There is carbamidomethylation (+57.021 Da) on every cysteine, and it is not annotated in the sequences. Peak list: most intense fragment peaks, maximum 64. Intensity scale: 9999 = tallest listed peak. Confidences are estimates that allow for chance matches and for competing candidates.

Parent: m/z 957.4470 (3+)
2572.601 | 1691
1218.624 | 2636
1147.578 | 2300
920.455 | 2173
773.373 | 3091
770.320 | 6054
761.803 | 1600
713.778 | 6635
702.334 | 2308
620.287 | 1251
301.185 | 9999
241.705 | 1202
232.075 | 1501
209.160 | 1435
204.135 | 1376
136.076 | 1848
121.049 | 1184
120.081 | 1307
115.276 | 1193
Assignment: YSEKCHDFQCALLANLFASEGQPGK (confidence 90%)
PTMs: only the fixed ones | Error: +1.0 ppm | Share of listed intensity explained: 84% | Backbone bonds with an ion: 9 of 24 | Protein's organism: Homo sapiens | Observed mass: 2869.319 Da | Stretches of unproven order: Y1-A11, N15-L16, S19-Q22, G24-K25
Explained peaks:
mz,ion
120.08,imm(F)
136.08,imm(Y)
204.14,y2
232.08,internal-CA
301.19,y3
702.33,y7
713.78,b11 2+
761.80,b12-NH3 2+
770.32,b12 2+
773.37,y8
920.46,y9
1147.58,y11
1218.62,y12

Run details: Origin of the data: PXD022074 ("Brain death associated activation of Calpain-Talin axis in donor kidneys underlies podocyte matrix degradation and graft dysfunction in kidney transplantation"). Source organism: Homo sapiens. Sample conditions: run type: fraction series; material: kidney cortex biopsy, pooled; fraction: gel slice 16. Protease for the digest: trypsin. MS/MS acquired on Q Exactive HF.